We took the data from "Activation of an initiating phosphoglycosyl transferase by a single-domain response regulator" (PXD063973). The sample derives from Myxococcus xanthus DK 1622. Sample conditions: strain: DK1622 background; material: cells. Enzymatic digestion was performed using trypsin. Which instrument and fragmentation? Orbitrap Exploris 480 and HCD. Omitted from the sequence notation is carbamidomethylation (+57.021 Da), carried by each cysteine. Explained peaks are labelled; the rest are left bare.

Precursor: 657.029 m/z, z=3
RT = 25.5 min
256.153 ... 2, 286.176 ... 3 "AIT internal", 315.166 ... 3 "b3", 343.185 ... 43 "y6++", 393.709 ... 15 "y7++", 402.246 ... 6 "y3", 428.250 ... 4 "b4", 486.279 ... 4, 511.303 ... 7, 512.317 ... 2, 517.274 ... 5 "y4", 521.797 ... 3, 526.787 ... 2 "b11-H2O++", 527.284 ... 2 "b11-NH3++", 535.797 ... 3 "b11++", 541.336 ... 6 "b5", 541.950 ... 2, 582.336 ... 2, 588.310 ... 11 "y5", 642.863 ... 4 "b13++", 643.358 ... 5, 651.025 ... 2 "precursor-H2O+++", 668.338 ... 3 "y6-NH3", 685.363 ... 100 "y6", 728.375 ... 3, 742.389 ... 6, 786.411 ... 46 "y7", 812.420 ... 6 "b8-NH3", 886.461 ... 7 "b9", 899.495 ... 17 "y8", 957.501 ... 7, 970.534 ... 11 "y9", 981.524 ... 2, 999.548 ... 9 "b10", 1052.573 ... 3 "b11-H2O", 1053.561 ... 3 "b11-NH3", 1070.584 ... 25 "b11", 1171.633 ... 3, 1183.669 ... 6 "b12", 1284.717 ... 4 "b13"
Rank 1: GKELLSNSGLAITPADNLR (prob. 99%)
Modified residues: none | Calculated monoisotopic mass: 1968.0640 Da | Share of listed intensity explained: 87% | Cleavages seen: 11 of 18 | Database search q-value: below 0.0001 | Taxon: Myxococcus xanthus | Residues whose order the peaks leave open: G1-E3, S6-G9, N17-R19